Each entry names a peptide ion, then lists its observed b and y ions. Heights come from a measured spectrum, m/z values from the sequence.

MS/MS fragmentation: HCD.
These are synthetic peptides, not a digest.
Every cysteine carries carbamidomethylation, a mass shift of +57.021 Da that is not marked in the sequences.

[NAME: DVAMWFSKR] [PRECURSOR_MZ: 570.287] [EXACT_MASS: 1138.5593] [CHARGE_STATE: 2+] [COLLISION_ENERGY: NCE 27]
175.1190;145 [y1+]
215.1026;733 [b2+]
286.1397;942 [b3+]
303.2139;60 [y2+]
362.2005;114 [y5++]
390.2459;189 [y3+]
417.1802;170 [b4+]
427.7207;299 [y6++]
463.2393;943 [y7++]
512.7735;216 [y8++]
537.3143;606 [y4+]
603.2595;68 [b5+]
723.3937;999 [y5+]
750.3279;19 [b6+]
854.4341;502 [y6+]
925.4713;732 [y7+]

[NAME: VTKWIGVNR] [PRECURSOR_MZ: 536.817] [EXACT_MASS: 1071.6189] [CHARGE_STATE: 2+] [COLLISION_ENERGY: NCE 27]
175.1190;57 [y1+]
201.1234;129 [b2+]
289.1619;40 [y2+]
329.2183;135 [b3+]
372.7112;7 [y6++]
388.2303;48 [y3+]
436.7587;855 [y7++]
445.2518;560 [y4+]
487.2825;421 [y8++]
515.2977;269 [b4+]
558.3358;715 [y5+]
628.3817;98 [b5+]
685.4032;14 [b6+]
744.4152;999 [y6+]
784.4716;15 [b7+]
872.5101;234 [y7+]
973.5578;28 [y8+]

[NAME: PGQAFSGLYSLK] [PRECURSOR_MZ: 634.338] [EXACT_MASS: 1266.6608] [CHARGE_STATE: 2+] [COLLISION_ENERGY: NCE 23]
147.1128;271 [y1+]
155.0815;241 [b2+]
260.1969;112 [y2+]
283.1401;999 [b3+]
347.2289;225 [y3+]
354.1772;772 [b4+]
457.7527;29 [y8++]
501.2456;388 [b5+]
510.2922;175 [y4+]
557.3006;335 [y10++]
585.8113;57 [y11++]
588.2776;144 [b6+]
623.3763;48 [y5+]
680.3978;289 [y6+]
758.3832;124 [b8+]
767.4298;599 [y7+]
914.4982;564 [y8+]
921.4465;81 [b9+]
985.5353;516 [y9+]
1113.5939;109 [y10+]
1121.5626;47 [b11+]
1170.6154;286 [y11+]